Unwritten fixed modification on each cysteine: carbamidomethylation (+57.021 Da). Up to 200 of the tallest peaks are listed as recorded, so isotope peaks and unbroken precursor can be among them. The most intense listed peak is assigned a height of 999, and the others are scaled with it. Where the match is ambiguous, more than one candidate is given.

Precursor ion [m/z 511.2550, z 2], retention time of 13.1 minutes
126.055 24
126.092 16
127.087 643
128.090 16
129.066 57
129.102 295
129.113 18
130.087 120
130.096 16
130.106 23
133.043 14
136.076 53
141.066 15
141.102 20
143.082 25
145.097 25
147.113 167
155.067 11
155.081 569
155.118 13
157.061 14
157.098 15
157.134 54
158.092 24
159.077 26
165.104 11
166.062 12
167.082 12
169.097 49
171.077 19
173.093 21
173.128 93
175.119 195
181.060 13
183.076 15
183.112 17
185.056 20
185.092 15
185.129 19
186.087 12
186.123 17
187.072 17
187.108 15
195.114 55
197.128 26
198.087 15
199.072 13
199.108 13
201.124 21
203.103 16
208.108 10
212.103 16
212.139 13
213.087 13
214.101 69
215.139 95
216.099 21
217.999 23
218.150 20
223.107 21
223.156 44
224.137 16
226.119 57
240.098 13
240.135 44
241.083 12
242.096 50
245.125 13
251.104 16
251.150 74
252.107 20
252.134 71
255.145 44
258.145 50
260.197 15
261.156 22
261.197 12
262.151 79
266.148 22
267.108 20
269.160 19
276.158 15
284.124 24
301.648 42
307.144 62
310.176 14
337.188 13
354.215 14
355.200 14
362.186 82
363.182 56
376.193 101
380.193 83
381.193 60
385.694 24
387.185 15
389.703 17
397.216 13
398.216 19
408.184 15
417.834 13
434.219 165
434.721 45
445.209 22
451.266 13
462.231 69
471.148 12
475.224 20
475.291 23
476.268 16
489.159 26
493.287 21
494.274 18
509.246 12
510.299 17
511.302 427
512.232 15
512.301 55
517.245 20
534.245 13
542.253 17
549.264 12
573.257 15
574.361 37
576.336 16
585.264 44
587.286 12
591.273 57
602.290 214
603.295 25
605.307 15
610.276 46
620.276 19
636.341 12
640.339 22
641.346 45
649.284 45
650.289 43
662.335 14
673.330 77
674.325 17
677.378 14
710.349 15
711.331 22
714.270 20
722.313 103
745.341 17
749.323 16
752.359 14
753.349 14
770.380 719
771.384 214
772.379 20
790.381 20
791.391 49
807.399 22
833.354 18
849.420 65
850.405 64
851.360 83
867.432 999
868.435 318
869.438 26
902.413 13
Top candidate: GPPPAPEGGSR [0.99]
Modifications: none; Chemical formula: C43H68N14O15; Mass error: -3.3 ppm; Bonds covered: 7 of 10; Protein: Large proline-rich protein BAG6 (Bag6, Q9Z1R2); Residues: 1009-1019; Species: Mus musculus; Neutral mass: 1020.495 Da
Peak labels:
a2 127.087
a2 isotope 128.090
imm. R 129.113
internal PA-CO 141.102
b2 155.081
y1-NH3 158.092
internal EG-CO 159.077
internal PA 169.097
y1 175.119
internal EG 187.072
internal PP 195.114
a3 224.137
y2-NH3 245.125
b3 252.134
y2 262.151
internal PPA 266.148
internal PEG 284.124
y6^2+ 301.648
y4 376.193
y8^2+ 385.694
y9^2+ 434.219
y9^2+ isotope 434.721
internal PPAPEG 549.264
y6-NH3 585.264
y6 602.290
y6 isotope 603.295
y7 673.330
y8-NH3 753.349
y8 770.380
y8 isotope 771.384
y9-H2O 849.420
y9-NH3 850.405
y9 867.432
y9 isotope 868.435
y9 2nd isotope 869.438

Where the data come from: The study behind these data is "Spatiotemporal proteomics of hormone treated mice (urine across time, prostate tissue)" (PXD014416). Species of origin: Mus musculus. The peptides result from digestion with trypsin. The measurements used Q Exactive as the mass spectrometer and HCD for fragmentation.